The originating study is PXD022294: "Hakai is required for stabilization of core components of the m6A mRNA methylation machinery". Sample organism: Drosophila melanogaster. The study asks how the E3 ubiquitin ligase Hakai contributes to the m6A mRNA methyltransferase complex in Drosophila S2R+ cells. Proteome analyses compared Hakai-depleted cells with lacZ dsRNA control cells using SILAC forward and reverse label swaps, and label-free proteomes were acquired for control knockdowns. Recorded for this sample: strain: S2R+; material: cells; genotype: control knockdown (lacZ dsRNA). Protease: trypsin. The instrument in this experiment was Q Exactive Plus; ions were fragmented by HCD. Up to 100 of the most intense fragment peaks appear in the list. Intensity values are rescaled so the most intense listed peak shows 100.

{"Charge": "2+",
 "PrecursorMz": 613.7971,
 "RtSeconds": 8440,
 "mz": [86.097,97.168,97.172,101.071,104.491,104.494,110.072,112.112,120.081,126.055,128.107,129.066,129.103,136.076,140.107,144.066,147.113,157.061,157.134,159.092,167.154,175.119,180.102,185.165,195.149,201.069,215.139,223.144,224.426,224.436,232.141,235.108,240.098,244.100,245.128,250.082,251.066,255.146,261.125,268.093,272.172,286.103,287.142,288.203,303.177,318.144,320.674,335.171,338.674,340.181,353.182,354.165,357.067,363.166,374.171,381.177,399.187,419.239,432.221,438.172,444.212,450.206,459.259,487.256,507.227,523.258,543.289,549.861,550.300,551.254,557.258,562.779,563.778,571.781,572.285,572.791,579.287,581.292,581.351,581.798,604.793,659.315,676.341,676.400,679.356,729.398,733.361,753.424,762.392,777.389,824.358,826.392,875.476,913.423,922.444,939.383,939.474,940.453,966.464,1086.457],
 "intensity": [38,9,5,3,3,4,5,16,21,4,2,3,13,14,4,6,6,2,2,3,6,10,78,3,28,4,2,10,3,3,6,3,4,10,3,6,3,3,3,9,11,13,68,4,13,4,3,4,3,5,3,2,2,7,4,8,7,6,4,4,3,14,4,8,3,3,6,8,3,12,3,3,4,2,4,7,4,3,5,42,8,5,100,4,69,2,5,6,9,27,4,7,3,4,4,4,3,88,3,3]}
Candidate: (+26)-IM(ox)YTPFEAGR - very likely, 85%
Theoretical neutral mass: 1225.5801 Da; Error: -0.4 ppm; Bonds covered: 9 of 9; Source protein: Filamin-A (cher, Q9VEN1); Position in protein: 899-908; Species: Drosophila melanogaster; Measured neutral mass: 1225.580 Da
Identified fragments:
immonium L/I 86.097
int(AG-CO) 101.071
a1+ 112.112
immonium F 120.081
int(AG) 129.066
immonium Y 136.076
b1+ 140.107
y1+ 175.119
b2-CH4SO+ 223.144
y2+ 232.141
int(PF) 245.128
b2+ 287.142
y3+ 303.177
y6++ 338.674
int(PFE) 374.171
y4+ 432.221
b3+ 450.206
b4-CH4SO+ 487.256
a4+ 523.258
b4+ 551.254
y5+ 579.287
precursor-CH4SO++ 581.798
precursor-H2O++ 604.793
y6-NH3+ 659.315
y6+ 676.341
y7+ 777.389
y8-H2O+ 922.444
y8+ 940.453